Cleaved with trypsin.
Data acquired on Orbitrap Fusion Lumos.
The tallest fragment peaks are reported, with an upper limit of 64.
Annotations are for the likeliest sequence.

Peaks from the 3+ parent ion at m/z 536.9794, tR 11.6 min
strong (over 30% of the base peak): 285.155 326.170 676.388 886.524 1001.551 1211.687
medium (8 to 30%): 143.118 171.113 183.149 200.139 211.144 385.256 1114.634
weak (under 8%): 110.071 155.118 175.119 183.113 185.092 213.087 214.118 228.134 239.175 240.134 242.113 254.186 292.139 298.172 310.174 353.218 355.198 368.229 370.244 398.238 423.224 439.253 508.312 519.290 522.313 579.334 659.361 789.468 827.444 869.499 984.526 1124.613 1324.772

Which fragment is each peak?
y1 +R at 175.119, y3 +PL at 385.256, y4 +H at 522.313, y5 +G at 579.334, y6 +P at 676.388, y7 +L at 789.468, y8 +P at 886.524, y9 +D at 1001.551, y10 +L at 1114.634, y11 +P at 1211.687, y12 +I at 1324.772, b2 +AV at 171.113, b3 +N at 285.155, b4 +I at 398.238, y3-NH3 at 368.229, y6-NH3 at 659.361, y8-NH3 at 869.499, y9-NH3 at 984.526, a2 at 143.118, a4 at 370.244, internal IP-CO at 183.149, internal DP-CO at 185.092, internal NI-CO at 200.139, internal IP at 211.144, internal DP at 213.087, internal VN at 214.118, internal NI at 228.134, internal PGH at 292.139, internal PLD at 326.170, internal PLDP at 423.224, internal IPLD at 439.253, Imm-H at 110.071

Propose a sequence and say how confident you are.
AVNIPLDPLPGHPLR (0.99)

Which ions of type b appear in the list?
b2, b3 and b4.

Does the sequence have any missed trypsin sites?
No.

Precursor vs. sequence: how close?
The calculated m/z comes out at 536.9789, for an error of +1.0 ppm.

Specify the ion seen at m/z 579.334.
m/z 579.334 is labelled y5, which refers to the last 5 residues (GHPLR), charge 1+.